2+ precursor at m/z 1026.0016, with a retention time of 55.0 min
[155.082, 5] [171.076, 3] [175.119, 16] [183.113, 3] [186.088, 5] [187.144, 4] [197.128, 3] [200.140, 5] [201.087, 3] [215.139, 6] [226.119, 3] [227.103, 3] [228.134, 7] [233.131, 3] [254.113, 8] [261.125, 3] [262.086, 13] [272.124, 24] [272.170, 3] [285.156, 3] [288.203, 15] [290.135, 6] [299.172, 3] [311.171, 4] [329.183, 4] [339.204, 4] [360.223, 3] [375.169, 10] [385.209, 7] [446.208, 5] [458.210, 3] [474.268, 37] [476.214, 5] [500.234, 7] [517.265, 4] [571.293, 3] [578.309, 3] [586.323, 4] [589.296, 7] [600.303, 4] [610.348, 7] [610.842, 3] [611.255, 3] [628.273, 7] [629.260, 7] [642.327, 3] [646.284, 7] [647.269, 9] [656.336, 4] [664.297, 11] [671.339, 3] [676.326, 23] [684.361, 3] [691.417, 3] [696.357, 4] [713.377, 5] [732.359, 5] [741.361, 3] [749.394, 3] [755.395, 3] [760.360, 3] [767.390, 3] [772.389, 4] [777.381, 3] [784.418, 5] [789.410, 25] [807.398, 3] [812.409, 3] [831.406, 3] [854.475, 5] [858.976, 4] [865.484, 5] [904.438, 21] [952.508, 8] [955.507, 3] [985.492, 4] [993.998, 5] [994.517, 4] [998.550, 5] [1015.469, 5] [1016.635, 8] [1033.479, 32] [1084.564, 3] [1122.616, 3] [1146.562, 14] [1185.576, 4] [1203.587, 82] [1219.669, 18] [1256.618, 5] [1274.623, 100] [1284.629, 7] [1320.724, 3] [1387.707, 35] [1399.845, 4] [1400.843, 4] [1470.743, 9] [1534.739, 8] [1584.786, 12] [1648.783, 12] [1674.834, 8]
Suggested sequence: STTLNM(ox)IAGLEDISDGELR
Certainty: 0.99
Other contenders: none
Molecular formula: C84H143N23O34S
Precursor mass error: -0.1 ppm
Intensity explained: 73%
Taxon: Frankia alni
Neutral mass: 2049.989 Da
Residues whose order the peaks leave open: S1-T3, G16-E17
Assignments:
171.076 → b2-H2O
175.119 → y1
187.144 → internal TL-CO
197.128 → internal TL-H2O
200.140 → internal LN-CO
215.139 → internal TL
228.134 → internal LN
233.131 → internal M(ox)I-CO
261.125 → internal M(ox)I
262.086 → internal NM(ox)
272.124 → b3-H2O
288.203 → y2
290.135 → b3
311.171 → internal TLN-H2O
329.183 → internal TLN
375.169 → internal LNM(ox)
385.209 → b4-H2O
446.208 → internal NM(ox)IA
474.268 → y4
476.214 → internal TLNM(ox)
500.234 → b5-NH3
517.265 → b5
589.296 → y5
600.303 → b6-CH4SO
646.284 → b6-H2O
647.269 → b6-NH3
664.297 → b6
676.326 → y6
760.360 → b7-NH3
772.389 → y7-NH3
777.381 → b7
784.418 → b8-CH4SO
789.410 → y7
904.438 → y8
993.998 → prec-CH4SO++
1015.469 → y9-H2O
1033.479 → y9
1146.562 → y10
1185.576 → y11-H2O
1203.587 → y11
1256.618 → y12-H2O
1274.623 → y12
1387.707 → y13
1470.743 → y14-CH4SO
1534.739 → y14
1584.786 → y15-CH4SO
1648.783 → y15

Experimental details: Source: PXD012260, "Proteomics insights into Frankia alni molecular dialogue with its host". The analysed material came from Frankia alni ACN14a. Sample conditions: strain: ACN14a. Protease: trypsin. The instrument was Q Exactive.